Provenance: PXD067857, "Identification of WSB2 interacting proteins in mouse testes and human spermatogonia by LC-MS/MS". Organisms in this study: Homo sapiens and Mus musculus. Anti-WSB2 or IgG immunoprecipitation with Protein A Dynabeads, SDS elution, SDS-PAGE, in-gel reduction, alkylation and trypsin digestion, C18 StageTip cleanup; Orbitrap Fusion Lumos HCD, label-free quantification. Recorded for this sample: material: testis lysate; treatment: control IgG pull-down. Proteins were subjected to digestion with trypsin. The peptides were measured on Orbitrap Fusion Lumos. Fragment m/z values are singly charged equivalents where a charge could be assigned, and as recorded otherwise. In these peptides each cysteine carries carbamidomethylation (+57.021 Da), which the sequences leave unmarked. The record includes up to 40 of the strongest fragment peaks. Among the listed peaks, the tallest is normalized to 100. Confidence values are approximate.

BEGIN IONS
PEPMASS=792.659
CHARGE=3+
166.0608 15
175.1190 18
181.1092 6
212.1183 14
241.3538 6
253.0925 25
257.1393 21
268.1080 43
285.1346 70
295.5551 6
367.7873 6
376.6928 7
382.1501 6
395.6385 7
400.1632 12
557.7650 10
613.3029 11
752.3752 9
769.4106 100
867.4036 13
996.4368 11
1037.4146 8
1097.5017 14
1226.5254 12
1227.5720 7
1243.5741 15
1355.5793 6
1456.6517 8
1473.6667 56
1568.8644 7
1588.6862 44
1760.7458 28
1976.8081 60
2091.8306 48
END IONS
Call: FHDSEGDDTEETEDYRQFR, probability 99%
Calculated mass: 2374.9574 Da | Matched intensity: 82% | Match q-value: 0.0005 | Protein match: Bcl-2-associated transcription factor 1 (Bclaf1, Q8K019) | Protein's organism: Mus musculus | Measured neutral mass: 2374.955 Da | Order not fixed by the main ion series: F1-H2, S4-E5, G6-D7, T9-E10, T12-D14, Y15-F18
Annotated peaks: 175.12 [y1 +R], 769.41 [y5], 557.77 [y8^2+ +TED], 1243.57 [y9 +E], 1473.67 [y11 +TE], 1588.69 [y12 +D], 1760.75 [y14 +GD], 1976.81 [y16 +SE], 2091.83 [y17 +D], 285.13 [b2 +FH], 400.16 [b3 +D], 752.38 [y5-NH3], 376.69 [y5-NH3^2+], 867.40 [y6-NH3], 996.44 [y7-NH3], 1097.50 [y8-NH3], 1226.53 [y9-NH3], 1355.58 [y10-NH3], 1456.65 [y11-NH3], 1037.41 [y17-H2O^2+], 382.15 [b3-H2O], 257.14 [a2], 253.09 [internal HD]